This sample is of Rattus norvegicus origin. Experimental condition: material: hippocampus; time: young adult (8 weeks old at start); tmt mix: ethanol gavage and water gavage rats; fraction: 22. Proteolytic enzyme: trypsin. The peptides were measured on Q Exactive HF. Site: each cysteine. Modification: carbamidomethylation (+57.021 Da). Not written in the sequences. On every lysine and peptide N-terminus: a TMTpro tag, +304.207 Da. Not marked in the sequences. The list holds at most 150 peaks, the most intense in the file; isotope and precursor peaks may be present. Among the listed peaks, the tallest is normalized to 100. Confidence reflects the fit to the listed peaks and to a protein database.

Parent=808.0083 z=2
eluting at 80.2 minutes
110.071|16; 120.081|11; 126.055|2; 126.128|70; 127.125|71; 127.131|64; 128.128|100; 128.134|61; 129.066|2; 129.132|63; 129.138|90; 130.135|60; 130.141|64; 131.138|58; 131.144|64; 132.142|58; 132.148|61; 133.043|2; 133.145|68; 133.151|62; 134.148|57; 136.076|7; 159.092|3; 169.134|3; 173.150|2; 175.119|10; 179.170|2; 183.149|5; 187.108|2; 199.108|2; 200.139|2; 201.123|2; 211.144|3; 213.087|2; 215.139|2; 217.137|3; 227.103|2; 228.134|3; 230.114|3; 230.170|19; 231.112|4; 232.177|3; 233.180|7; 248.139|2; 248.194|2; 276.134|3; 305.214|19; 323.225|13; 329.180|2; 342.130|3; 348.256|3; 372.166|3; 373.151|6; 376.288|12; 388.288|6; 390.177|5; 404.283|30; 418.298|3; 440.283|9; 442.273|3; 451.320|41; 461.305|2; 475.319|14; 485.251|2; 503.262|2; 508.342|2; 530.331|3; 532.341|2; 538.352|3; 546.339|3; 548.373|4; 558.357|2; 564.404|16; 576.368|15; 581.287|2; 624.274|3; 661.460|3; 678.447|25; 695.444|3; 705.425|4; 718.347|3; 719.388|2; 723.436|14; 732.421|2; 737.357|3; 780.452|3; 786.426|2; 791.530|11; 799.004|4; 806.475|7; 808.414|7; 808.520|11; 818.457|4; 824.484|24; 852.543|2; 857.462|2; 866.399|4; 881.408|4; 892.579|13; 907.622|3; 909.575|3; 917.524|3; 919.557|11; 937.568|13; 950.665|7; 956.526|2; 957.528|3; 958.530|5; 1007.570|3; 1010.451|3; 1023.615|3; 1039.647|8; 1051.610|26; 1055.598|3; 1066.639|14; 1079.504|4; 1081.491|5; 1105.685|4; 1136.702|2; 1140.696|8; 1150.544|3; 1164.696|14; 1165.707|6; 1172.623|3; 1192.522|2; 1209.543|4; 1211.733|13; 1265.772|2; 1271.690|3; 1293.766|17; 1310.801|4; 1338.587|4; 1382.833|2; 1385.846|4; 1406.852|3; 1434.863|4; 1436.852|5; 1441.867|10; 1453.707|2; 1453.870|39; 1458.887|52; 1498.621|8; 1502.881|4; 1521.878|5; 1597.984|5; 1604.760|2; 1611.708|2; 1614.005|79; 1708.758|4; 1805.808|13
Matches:
* VATFTINIK	firm, 99%
Mods: only the fixed ones | Chemical formula: C63[13C]14H129N13[15N]4O19 | Calculated monoisotopic mass: 1614.0002 Da | Mass error: +1.2 ppm | Intensity explained: 71% | Bond coverage: 8 of 8 | Precursor neutral mass: 1614.002 Da | Residues the ladder does not order: none
Peaks accounted for:
120.081  F immonium
126.128  tag reporter
127.125  tag reporter
127.131  tag reporter
128.128  tag reporter
128.134  tag reporter
129.132  tag reporter
129.138  tag reporter
130.135  tag reporter
130.141  tag reporter
131.138  tag reporter
131.144  tag reporter
132.142  tag reporter
132.148  tag reporter
133.145  tag reporter
133.151  tag reporter
134.148  tag reporter
305.214  whole tag
329.180  int TIN
376.288  a(1)
404.283  b(1)
451.320  y(1)
475.319  b(2)
548.373  a(3)
558.357  b(3)-H2O
564.404  y(2)
576.368  b(3)
678.447  y(3)
695.444  a(4)
705.425  b(4)-H2O
723.436  b(4)
791.530  y(4)
799.004  precursor-H2O++
824.484  b(5)
892.579  y(5)
909.575  a(6)
919.557  b(6)-H2O
937.568  b(6)
1023.615  a(7)
1039.647  y(6)
1051.610  b(7)
1136.702  a(8)
1140.696  y(7)
1164.696  b(8)
1165.707  b(8) isotope
1211.733  y(8)